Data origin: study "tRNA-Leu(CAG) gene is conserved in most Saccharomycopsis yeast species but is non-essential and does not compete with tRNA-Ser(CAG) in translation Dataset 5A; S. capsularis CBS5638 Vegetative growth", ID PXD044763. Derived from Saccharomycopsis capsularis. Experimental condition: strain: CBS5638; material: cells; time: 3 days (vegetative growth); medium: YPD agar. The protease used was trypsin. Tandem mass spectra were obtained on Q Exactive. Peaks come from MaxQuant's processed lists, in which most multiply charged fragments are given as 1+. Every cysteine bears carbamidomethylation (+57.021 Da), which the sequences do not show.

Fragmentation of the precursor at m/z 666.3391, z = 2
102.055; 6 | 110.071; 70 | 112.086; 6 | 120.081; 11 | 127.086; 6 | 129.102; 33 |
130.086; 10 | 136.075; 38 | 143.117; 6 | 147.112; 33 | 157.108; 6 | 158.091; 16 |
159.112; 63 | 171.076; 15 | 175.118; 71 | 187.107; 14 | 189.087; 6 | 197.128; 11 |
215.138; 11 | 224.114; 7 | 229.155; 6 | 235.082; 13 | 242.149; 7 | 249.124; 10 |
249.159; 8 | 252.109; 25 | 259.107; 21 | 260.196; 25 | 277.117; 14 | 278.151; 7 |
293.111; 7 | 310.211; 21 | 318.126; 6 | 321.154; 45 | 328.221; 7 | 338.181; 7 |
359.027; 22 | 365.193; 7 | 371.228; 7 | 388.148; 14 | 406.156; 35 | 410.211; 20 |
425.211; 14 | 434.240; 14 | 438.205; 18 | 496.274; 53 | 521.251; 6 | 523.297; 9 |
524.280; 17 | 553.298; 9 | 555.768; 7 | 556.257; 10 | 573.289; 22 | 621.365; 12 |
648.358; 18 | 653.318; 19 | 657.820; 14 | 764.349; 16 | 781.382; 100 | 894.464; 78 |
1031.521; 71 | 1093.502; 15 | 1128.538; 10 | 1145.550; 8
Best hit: SVNHLQEVSYR
Match confidence: 99%
Modified residues: none
Precursor mass error: +0.5 ppm
Stretches of unproven order: S1-V2
Fragment annotation: 781.382 -> y6 | 894.464 -> y7 | 1031.521 -> y8 | 175.118 -> y1 | 110.071 -> imm H | 159.112 -> a2 | 321.154 -> y2-17 | 136.075 -> imm Y | 252.109 -> internal NH | 573.289 -> y9^2 | 410.211 -> a4 | 653.318 -> y5 | 438.205 -> b4 | 524.280 -> y4 | 158.091 -> y1-17 | 764.349 -> y6-17 | 657.820 -> parent-17^2 | 425.211 -> y3 | 187.107 -> b2 | 1128.538 -> y9-17 | 365.193 -> internal NHL | 224.114 -> internal NH-28 | 242.149 -> internal LQ | 338.181 -> y2 | 102.055 -> imm E | 112.086 -> imm R-17 | 157.108 -> y1-18